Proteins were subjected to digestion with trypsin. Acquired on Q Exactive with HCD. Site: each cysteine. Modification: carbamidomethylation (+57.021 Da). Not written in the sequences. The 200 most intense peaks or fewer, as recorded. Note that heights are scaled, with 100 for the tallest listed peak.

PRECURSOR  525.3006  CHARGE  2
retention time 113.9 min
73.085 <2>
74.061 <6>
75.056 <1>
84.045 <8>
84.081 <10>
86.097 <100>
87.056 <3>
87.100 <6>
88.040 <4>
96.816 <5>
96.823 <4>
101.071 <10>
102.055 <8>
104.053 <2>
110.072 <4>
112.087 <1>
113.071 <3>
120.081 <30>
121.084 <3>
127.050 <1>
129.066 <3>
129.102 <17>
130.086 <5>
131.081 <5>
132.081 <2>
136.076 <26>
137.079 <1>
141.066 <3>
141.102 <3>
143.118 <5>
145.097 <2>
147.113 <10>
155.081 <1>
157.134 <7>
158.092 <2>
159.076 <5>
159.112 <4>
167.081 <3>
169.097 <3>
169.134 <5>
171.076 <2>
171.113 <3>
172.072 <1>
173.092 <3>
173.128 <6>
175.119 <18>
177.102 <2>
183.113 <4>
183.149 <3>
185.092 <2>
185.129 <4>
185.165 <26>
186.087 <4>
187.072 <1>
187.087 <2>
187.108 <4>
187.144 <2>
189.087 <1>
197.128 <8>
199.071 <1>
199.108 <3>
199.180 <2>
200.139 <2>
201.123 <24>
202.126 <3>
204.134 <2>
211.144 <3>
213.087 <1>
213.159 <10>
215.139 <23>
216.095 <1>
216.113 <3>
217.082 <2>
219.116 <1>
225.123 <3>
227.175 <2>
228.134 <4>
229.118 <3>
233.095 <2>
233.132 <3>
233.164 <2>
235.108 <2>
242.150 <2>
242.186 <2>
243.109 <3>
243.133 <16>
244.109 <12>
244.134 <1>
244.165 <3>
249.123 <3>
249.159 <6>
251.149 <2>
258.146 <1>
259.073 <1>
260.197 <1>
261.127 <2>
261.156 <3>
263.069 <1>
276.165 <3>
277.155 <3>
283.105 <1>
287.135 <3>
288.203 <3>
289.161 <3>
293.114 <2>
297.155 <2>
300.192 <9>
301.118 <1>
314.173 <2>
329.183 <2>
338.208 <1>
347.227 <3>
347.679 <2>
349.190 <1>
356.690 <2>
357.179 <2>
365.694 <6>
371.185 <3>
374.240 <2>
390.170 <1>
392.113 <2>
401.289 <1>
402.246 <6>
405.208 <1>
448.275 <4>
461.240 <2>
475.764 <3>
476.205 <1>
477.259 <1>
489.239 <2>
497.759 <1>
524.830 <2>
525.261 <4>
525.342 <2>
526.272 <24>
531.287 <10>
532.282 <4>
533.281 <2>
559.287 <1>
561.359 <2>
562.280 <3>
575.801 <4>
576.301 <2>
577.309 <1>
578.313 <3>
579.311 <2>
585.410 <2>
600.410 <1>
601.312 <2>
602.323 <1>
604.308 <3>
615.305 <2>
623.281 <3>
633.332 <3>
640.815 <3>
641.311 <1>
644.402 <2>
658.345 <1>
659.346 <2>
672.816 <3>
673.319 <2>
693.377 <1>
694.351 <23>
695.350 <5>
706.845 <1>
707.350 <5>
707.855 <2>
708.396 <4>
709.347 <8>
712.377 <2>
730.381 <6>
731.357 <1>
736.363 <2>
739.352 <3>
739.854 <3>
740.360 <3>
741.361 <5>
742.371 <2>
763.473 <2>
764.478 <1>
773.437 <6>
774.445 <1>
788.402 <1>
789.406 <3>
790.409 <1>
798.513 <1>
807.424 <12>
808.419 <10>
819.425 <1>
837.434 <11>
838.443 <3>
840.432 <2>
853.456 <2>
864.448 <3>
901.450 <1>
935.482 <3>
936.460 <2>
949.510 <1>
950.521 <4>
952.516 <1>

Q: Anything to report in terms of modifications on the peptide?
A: Yes, record oxidation on M4.

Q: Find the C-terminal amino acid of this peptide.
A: That is lysine (K).

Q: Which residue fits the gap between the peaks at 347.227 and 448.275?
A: The difference is 101.048, which corresponds to threonine (T), residue mass 101.048.

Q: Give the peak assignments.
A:
y(1): 147.113
y(2): 260.197
y(3): 347.227
y(4): 448.275
y(5): 561.359
y(6): 708.396
y(7): 837.434
y(8): 950.521
y(8)^2+: 475.764
b(2): 213.159
b(4): 489.239
y(1)-H2O: 129.102
y(1)-NH3: 130.086
y(2)-H2O: 242.186
y(7)-CH4SO: 773.437
y(7)-H2O: 819.425
a(2): 185.165
a(4): 461.240
int. LEM(ox): 390.170
T immonium: 74.061
E-H2O immonium: 84.045
K-NH3 immonium: 84.081
L/I immonium: 86.097
E immonium: 102.055
M immonium: 104.053
L/I immonium isotope: 87.100
y(7)-CH4SO isotope: 774.445
y(7) isotope: 838.443

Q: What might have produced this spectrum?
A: VLEM(ox)LTSLK, near certain

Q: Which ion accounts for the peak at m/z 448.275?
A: m/z 448.275 corresponds to y(4), i.e. the last 4 residues (TSLK), charge 1+.

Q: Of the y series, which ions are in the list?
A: y1, y2, y3, y4, y5, y6, y7 and y8.